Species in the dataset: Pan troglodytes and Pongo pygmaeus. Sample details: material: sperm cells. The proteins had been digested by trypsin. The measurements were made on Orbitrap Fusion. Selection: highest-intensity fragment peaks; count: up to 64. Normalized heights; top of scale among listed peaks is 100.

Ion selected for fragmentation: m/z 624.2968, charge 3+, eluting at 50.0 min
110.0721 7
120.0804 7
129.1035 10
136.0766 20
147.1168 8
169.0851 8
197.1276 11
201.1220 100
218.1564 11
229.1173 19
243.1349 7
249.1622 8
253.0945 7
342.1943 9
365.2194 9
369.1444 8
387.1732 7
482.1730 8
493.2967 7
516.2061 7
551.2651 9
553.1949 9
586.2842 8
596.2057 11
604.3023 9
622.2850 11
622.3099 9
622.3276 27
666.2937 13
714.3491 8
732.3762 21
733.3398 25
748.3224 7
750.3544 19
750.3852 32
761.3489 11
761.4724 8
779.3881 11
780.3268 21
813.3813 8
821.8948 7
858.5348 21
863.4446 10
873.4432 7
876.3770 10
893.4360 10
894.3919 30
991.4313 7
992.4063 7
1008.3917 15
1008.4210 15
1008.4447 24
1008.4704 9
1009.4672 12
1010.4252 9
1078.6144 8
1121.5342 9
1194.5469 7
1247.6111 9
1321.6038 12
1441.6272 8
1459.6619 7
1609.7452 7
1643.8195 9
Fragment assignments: 110.0721 [Imm-H], 120.0804 [Imm-F], 129.1035 [y1-H2O], 201.1220 [a2], 229.1173 [b2], 253.0945 [internal-HD], 365.2194 [y3], 604.3023 [y5-H2O], 622.3276 [y5], 732.3762 [y6-H2O], 733.3398 [y6-NH3], 750.3852 [y6], 761.3489 [b7-H2O], 813.3813 [y14-NH3²⁺], 821.8948 [y14²⁺], 876.3770 [b8-H2O], 894.3919 [b8], 991.4313 [b9-NH3], 1008.4447 [b9], 1121.5342 [b10], 1321.6038 [y11], 1441.6272 [y12-NH3]
Top hit: DILAHDNDNLQEQFAK
ID confidence: good, 90%
Elemental formula: C80H123N23O29 | Calculated monoisotopic mass: 1869.8857 Da | Cleavages seen: 7 of 15 | Order taken from the database: D1-I2, L3-H5, D6-D8, E12-Q13, F14-K16